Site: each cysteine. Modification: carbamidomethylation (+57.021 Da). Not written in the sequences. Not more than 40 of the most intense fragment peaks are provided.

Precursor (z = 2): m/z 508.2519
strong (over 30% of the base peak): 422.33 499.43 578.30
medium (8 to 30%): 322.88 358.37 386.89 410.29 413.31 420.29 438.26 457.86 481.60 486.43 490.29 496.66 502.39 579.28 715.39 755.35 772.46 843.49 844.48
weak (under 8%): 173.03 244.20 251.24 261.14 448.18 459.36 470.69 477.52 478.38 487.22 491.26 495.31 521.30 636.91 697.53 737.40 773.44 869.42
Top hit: TAAGHGPYGGK
Confidence: secure
Modified residues: none; Intensity explained: 76%; Bonds covered: 8 of 10; From protein: Ephrin type-B receptor 6 (EPHB6, O15197); Taxon: Homo sapiens; Precursor neutral mass: 1014.489 Da
Marked peaks:
- 173.03: b2
- 261.14: y3
- 358.37: y7 2+
- 386.89: y8 2+
- 410.29: a5
- 420.29: b5-H2O
- 422.33: y9 2+
- 438.26: b5
- 457.86: y10 2+
- 495.31: b6
- 499.43: precursor-H2O 2+
- 521.30: y5
- 578.30: y6
- 579.28: y6 isotope
- 715.39: y7
- 737.40: b8-H2O
- 755.35: b8
- 772.46: y8
- 773.44: y8 isotope
- 843.49: y9
- 844.48: y9 isotope
- 869.42: b10

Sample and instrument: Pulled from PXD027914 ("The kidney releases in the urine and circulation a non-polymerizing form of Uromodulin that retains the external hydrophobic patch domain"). The analysed material came from Homo sapiens. Sample conditions: method: Orbitrap Fusion Lumos, trypsin digest, CID. Cleaved with trypsin. Fragmentation was done with CID. The fragment scans are low resolution (about ±0.5 m/z).